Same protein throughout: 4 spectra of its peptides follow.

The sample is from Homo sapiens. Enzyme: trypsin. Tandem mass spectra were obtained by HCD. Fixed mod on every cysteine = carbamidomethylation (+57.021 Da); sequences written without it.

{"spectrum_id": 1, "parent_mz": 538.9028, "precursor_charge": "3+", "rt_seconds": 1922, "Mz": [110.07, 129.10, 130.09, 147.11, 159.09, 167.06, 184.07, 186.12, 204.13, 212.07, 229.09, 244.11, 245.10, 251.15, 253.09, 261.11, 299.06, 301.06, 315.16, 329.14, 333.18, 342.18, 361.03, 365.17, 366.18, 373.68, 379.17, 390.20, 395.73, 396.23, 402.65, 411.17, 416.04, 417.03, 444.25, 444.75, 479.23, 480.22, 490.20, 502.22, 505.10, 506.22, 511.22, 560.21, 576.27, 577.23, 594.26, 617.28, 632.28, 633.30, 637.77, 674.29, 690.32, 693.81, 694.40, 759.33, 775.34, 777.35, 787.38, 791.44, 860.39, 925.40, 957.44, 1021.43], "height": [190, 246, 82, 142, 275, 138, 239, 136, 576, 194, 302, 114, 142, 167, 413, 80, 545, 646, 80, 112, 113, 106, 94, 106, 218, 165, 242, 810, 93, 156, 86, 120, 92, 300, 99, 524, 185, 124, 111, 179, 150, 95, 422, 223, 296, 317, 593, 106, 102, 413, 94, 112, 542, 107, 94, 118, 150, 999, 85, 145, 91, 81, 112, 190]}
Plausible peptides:
  NNLHDPM[+15.9949]SGGWGEGK | near certain, 99%
Interpreted peaks:
777.35 → y8+
390.20 → y4+
594.26 → b5+
204.13 → y2+
690.32 → y7+
511.22 → y10++
633.30 → y6+
253.09 → HD internal
577.23 → b5-NH3+
229.09 → b2+
576.27 → y5+
159.09 → immonium W
129.10 → y1-H2O+
366.18 → LHD internal
212.07 → b2-NH3+
110.07 → immonium H
479.23 → b4+
502.22 → y10-H2O++
251.15 → LH internal
147.11 → y1+
245.10 → PM[+15.9949] internal
186.12 → y2-H2O+
480.22 → NLHD internal
411.17 → b7-NH3++
759.33 → y8-H2O+
244.11 → GW internal
333.18 → y3+
674.29 → b6-NH3+
957.44 → y10-CH4SO+
693.81 → y13++
342.18 → b3+
860.39 → y9-CH4SO+
130.09 → y1-NH3+
315.16 → y3-H2O+

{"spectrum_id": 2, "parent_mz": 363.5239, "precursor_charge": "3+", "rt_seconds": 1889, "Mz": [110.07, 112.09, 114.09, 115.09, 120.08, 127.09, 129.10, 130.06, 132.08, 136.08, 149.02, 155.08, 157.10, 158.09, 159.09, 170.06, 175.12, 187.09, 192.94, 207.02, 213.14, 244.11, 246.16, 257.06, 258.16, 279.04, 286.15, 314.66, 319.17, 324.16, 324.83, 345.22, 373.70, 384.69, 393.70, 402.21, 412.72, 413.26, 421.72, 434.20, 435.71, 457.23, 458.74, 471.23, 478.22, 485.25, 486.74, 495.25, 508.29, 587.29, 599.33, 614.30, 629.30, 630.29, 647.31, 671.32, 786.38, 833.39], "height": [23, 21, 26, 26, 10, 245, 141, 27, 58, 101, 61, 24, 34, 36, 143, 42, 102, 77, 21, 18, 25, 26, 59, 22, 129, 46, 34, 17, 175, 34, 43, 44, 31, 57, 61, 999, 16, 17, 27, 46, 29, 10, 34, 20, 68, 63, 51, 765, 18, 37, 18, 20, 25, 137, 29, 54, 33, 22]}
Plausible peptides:
  VWGVGRDSGR | near certain, 99%
Interpreted peaks:
402.21 → y8++
495.25 → y9++
319.17 → y3+
159.09 → immonium W
129.10 → GV-CO internal
630.29 → y6-NH3+
258.16 → a2+
175.12 → y1+
393.70 → y8-NH3++
486.74 → y9-NH3++
434.20 → y4+
158.09 → y1-NH3+
286.15 → b2+
324.16 → y6++
157.10 → GV internal
786.38 → y8-NH3+
373.70 → y7++
244.11 → WG internal
112.09 → immonium R-NH3

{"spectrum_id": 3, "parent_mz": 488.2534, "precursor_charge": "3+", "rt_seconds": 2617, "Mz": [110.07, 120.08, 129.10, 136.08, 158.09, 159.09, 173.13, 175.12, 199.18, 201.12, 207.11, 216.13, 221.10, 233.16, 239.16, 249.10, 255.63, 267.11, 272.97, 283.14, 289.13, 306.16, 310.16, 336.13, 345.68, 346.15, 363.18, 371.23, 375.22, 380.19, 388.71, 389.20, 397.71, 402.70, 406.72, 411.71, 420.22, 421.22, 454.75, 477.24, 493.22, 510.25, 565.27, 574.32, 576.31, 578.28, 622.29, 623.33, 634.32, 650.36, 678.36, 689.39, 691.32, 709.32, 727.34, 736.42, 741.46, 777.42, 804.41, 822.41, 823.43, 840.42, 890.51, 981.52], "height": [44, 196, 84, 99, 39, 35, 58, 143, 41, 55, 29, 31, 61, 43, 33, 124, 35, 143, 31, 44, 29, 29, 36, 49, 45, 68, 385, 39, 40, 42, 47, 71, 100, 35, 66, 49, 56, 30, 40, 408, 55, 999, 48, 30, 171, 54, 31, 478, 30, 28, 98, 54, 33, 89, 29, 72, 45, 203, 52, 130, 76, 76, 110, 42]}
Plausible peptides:
  EHSKSASLLFGMR | near certain, 99%
Interpreted peaks:
510.25 → y4+
623.33 → y5+
363.18 → y3+
120.08 → immonium F
267.11 → b2+
175.12 → y1+
822.41 → b8-H2O+
249.10 → b2-H2O+
709.32 → b7-H2O+
840.42 → b8+
736.42 → y6+
346.15 → y3-NH3+
173.13 → SL-CO internal
493.22 → y4-NH3+
201.12 → SL internal
336.13 → b3-H2O+
411.71 → b8-H2O++
110.07 → immonium H
981.52 → y9+
158.09 → y1-NH3+
255.63 → y4++
622.29 → b6-H2O+
216.13 → SK internal
727.34 → b7+
306.16 → y2+
289.13 → y2-NH3+

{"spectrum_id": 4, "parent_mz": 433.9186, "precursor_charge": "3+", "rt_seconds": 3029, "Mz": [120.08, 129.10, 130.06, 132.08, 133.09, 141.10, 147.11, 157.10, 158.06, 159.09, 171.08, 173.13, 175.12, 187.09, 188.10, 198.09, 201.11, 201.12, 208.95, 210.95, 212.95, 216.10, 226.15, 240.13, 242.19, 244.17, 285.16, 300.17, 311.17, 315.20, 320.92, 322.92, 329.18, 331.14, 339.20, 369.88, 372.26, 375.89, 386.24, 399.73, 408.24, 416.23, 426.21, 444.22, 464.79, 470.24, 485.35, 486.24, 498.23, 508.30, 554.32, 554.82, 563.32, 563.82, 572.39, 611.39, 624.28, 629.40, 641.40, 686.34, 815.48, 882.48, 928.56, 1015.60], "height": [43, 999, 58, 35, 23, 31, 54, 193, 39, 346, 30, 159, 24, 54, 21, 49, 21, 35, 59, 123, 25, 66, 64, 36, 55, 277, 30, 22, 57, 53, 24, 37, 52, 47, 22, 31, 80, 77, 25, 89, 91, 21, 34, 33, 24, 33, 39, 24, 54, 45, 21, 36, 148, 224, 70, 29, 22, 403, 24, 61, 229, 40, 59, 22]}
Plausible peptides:
  GVQSLWGSLKPK | near certain, 99%
Interpreted peaks:
129.10 → a2+
629.40 → y6+
159.09 → immonium W
244.17 → y2+
815.48 → y7+
563.82 → y10-NH3++
157.10 → b2+
173.13 → SL-CO internal
563.32 → y10-H2O++
408.24 → y7++
399.73 → y7-NH3++
372.26 → y3+
216.10 → QS internal
226.15 → y2-H2O+
928.56 → y8+
311.17 → QSL-H2O internal
242.19 → LK internal
147.11 → y1+
315.20 → y6++
329.18 → QSL internal
198.09 → QS-H2O internal
331.14 → WGS internal
508.30 → y9++
485.35 → y4+
201.12 → SL internal
444.22 → SLWG internal
285.16 → b3+
611.39 → y6-H2O+
386.24 → GSLK internal
464.79 → y8++
300.17 → LW internal
339.20 → y9+++
1015.60 → y9+
188.10 → QS-CO internal

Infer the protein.
Amyloid beta precursor protein binding family B member 1 (APBB1, O00213).

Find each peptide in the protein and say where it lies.
EHSKSASLLFGMR (201-213), NNLHDPMSGGWGEGK (406-420), VWGVGRDSGR (452-461), GVQSLWGSLKPK (692-703).

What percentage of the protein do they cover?
50/710 residues (7%).